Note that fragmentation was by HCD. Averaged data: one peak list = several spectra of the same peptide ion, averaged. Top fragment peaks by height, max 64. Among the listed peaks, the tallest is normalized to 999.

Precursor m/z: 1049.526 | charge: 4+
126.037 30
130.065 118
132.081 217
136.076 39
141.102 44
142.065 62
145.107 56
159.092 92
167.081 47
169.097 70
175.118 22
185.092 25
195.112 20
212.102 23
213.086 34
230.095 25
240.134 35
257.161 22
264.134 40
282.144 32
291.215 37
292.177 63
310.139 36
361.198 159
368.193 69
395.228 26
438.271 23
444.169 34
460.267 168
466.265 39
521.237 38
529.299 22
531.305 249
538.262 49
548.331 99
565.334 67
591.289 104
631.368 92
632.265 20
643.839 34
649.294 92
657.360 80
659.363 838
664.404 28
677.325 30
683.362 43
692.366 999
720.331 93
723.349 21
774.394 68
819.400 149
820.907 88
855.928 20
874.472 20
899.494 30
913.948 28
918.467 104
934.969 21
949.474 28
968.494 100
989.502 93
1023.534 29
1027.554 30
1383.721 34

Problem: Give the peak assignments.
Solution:
y1 +R 175.118
y2 +W 361.198
y4 +TE 591.289
y5 +E 720.331
y6 +V 819.400
y7 +V 918.467
y8 +A 989.502
y11(2+) +PSL 643.839
y12 +P 1383.721
y12(2+) 692.366
y14(2+) +PC[Carbamidomethyl] 820.907
y15(2+) +W 913.948
b1 +[iTRAQ4plex]-F 292.177
b3 +PA 460.267
b4 +A 531.305
b5 +Q 659.363
b8 +PPD 968.494
b14(2+) 874.472
y12-H2O(2+) 683.362
a5 631.368
int PA-CO 141.102
int PS-H2O 167.081
int PA 169.097
int PS 185.092
int PP 195.112
int PN 212.102
int PD 213.086
int PAA 240.134
int PPS-H2O 264.134
int PPS 282.144
int PPD 310.139
int PAAQ 368.193
int PPSL 395.228
int WPC[Carbamidomethyl] 444.169
int PPSLA 466.265
int PPDPN 521.237
int PPSLAV 565.334
int PPDPNQ 649.294
immonium Y 136.076
immonium W 159.092
whole tag 145.107

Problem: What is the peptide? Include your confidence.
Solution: [iTRAQ4plex]-FPAAQPPDPNQPAK[iTRAQ4plex]IETDYWPC[Carbamidomethyl]PPSLAVVETEWR
Probability correct: 0.99
Alternative assignments: -

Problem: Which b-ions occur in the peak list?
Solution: b1, b3, b4, b5, b8 and b14.